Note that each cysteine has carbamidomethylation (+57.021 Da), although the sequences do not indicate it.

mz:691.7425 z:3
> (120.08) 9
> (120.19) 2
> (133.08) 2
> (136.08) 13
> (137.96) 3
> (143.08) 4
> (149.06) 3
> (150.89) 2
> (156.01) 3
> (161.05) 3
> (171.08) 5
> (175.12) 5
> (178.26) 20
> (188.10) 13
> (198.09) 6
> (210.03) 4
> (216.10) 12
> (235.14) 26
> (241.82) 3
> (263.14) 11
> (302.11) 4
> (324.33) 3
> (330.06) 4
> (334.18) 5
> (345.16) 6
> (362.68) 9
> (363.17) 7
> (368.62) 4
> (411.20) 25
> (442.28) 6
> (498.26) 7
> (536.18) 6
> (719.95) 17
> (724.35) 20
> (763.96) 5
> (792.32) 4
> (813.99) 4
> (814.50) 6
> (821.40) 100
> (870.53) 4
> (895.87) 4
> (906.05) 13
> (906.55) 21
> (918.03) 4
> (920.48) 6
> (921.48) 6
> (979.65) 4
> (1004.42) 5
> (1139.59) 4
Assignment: YVALTSPGPHALLLVVPLGR
Confidence: probable
Modifications: none
Elemental formula: C98H161N25O24
Calculated monoisotopic mass: 2072.2146 Da
Precursor mass error: -4.3 ppm
Explained intensity: 27%
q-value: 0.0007
Organism: Mus musculus
Neutral mass: 2072.206 Da
Peaks accounted for: 136.08 [Y immonium], 175.12 [y1], 235.14 [a2], 263.14 [b2], 334.18 [b3], 442.28 [y4], 719.95 [y14²⁺], 813.99 [y16²⁺], 870.53 [y17²⁺], 906.05 [y18²⁺], 906.55 [y18²⁺ M+1]
Likely interfering peptide: NTFWDVDGSMVPPEWHR (3+), giving 216.10 [b2], 498.26 [y3], 724.35 [y5], 821.40 [y6], 920.48 [y7]

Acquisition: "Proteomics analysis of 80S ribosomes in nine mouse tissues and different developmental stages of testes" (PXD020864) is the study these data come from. The sample material stems from Mus musculus. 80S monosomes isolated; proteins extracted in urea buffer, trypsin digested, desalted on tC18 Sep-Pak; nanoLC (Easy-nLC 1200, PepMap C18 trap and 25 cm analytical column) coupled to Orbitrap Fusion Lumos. Proteolytic enzyme: trypsin. Fragment spectra were generated by HCD and measured on Orbitrap Fusion Lumos.